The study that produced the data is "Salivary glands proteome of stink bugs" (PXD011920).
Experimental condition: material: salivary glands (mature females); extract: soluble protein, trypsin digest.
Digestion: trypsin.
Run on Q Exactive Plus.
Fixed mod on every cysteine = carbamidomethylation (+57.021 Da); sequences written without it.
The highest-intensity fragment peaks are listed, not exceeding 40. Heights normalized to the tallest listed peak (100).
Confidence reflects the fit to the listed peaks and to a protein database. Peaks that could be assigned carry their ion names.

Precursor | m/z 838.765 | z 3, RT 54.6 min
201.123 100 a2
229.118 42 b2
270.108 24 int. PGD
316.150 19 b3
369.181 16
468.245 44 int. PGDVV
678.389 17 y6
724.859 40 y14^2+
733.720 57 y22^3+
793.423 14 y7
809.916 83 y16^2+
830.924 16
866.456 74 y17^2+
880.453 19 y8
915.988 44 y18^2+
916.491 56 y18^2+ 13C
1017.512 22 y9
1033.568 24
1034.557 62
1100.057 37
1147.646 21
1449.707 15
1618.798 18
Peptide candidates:
1. DLSPGDVVIGLSSSGLHSN(deam)GFSLVR: 0.90
Modified residues: deamidation on N19 | Chemical formula: C109H176N30O38 | Share of listed intensity explained: 76% | Bond coverage: 10 of 24 | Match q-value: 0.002 | Order not fixed by the main ion series: D1-L2, P4-V7, G10-L11, S12-L16, G20-R25